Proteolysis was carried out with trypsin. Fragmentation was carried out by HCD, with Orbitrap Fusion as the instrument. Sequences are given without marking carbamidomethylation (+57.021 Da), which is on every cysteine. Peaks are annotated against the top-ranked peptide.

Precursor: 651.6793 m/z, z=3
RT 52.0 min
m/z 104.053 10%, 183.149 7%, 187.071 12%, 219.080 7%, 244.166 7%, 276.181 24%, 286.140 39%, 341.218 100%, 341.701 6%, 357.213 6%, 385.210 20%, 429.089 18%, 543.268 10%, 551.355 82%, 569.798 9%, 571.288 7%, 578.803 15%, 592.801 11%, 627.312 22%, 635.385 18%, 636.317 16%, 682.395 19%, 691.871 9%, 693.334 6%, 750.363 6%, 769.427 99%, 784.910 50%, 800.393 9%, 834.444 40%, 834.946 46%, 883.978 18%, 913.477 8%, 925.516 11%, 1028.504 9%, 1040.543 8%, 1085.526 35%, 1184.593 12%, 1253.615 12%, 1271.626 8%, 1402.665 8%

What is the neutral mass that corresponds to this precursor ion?
That works out to 1952.016 Da: (m/z − 1.00728) × 3.

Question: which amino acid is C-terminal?
Lysine (K)

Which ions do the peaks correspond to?
104.053 is M immonium, 187.071 is b2, 219.080 is SM internal, 244.166 is y2, 276.181 is y5^2+, 286.140 is b3, 341.218 is y3, 341.701 is y6^2+, 357.213 is a4, 385.210 is b4, 543.268 is b10^2+, 551.355 is y5, 571.288 is b5, 592.801 is b11^2+, 627.312 is b12-18^2+, 636.317 is b12^2+, 682.395 is y6, 691.871 is y13^2+, 750.363 is b14^2+, 769.427 is y7, 784.910 is y14^2+, 834.444 is y15^2+, 834.946 is y15^2+ M+1, 883.978 is y16^2+, 913.477 is b8, 925.516 is y9, 1028.504 is b9, 1040.543 is y10, 1085.526 is b10, 1184.593 is b11, 1253.615 is b12-18, 1271.626 is b12, 1402.665 is b13

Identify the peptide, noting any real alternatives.
ADVVWKDVDGVSMPIPPK 99%

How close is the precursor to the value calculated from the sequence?
m/z calculated: 651.6765. Resulting error: +4.3 ppm.

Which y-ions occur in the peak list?
y2, y3, y5, y6, y7, y9, y10, y13, y14, y15 and y16.

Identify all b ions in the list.
b2, b3, b4, b5, b8, b9, b10, b11, b12, b13 and b14.